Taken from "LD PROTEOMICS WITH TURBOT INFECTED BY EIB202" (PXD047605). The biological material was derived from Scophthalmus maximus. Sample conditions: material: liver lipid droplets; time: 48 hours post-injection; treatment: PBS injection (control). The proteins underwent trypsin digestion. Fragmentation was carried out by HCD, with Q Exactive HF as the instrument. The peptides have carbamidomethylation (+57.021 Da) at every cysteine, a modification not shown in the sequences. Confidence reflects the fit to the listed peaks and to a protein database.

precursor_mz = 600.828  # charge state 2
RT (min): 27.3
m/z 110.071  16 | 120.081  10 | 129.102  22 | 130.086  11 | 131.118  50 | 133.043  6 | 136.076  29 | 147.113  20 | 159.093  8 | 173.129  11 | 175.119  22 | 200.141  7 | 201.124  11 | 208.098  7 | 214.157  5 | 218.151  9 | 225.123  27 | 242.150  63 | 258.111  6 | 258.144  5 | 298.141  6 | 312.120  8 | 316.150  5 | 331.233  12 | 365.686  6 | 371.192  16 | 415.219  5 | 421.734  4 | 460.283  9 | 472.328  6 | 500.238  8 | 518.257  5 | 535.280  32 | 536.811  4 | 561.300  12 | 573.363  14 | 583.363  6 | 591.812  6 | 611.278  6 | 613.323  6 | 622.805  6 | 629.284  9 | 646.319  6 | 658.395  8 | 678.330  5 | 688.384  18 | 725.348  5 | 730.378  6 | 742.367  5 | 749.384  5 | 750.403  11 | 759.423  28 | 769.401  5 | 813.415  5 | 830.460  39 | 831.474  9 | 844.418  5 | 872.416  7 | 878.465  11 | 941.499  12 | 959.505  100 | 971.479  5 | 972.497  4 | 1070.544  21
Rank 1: LQEAADLELAK - 0.99
Mods: none
Molecular formula: C52H89N13O19
Calculated mass: 1199.6398 Da
Share of listed intensity explained: 55%
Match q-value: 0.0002
Fragment annotation: 147.11 y1, 218.15 y2, 331.23 y3, 573.36 y5, 688.38 y6, 759.42 y7, 830.46 y8, 959.51 y9, 242.15 b2, 371.19 b3, 129.10 y1-H2O, 130.09 y1-NH3, 200.14 y2-H2O, 201.12 y2-NH3, 941.50 y9-H2O, 1070.54 y10-NH3, 535.28 y10-H2O^2+, 225.12 b2-NH3, 214.16 a2, 258.11 internal QE